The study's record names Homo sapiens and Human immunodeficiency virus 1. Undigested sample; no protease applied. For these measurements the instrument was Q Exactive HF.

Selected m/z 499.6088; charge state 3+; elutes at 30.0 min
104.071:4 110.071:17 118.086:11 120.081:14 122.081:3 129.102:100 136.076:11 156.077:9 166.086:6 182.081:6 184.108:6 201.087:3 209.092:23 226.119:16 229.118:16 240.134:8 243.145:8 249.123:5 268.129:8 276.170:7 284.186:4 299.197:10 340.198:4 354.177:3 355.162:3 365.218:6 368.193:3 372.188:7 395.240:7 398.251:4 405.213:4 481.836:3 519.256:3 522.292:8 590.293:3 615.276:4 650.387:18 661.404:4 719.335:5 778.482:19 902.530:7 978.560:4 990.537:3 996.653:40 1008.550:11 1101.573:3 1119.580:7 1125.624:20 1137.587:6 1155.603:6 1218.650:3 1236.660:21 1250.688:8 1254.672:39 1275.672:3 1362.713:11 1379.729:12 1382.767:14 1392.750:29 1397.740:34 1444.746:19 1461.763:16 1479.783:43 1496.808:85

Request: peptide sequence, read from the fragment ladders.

With m/z 499.6088 and charge 3+, the precursor has a neutral mass of 1495.805 Da.

y ions, from the C-terminus, starting at water plus a proton (19.018):
y1 118.086: +99.068 = V
y(n) 522.292: +404.206 = residues not identified by this step
y(n) 650.387: +128.095 = K
y(n) 778.482: +128.095 = K
y(n) 978.560: +200.078 = a gap (could be A + E, or C + P, in either order)
y(n) 1125.624: +147.064 = F
y(n) 1254.672: +129.048 = E
y(n) 1382.767: +128.095 = K
What remains between the final y ion and the whole peptide (MH+)? 114.04 = N

b series, N-terminal end first, starting from the mass of a proton (1.007):
b2 243.145: +242.138 = a gap (could be E + L/I, or K + N, in either order)
b3 372.188: +129.043 = E
b4 519.256: +147.068 = F
b5 590.293: +71.037 = A
b6 719.335: +129.042 = E
b(n) 1250.688: +531.353 = residues not identified by this step
b(n) 1379.729: +129.041 = E
The whole peptide (MH+ - H2O) lies 99.07 above the last b ion, matching V

From b 1250.688, y 522.292 and the neutral mass: 275.16 = a gap (could be F + K, in either order)

What the steps support is NKEFAEKK[gap 275.16]EV; they leave the rest open.

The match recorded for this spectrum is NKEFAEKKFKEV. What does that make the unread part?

The gap of 275.16 is FK, calculated 275.163.
Calculated mass 1495.803 Da; observed 1495.805 Da.

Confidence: very high, 99%
Fragment ions:
1496.808 → p
1254.672 → y10
1236.660 → y10-H2O
1125.624 → y9
778.482 → y6
650.387 → y5
229.118 → y2-H2O
226.119 → b2-NH3
1382.767 → y11
120.081 → immonium F
1379.729 → b11
118.086 → y1
1362.713 → b11-NH3
522.292 → y4
1250.688 → b10
243.145 → b2
372.188 → b3
719.335 → b6
978.560 → y8
405.213 → internal KEF
519.256 → b4
590.293 → b5
355.162 → b3-NH3
354.177 → b3-H2O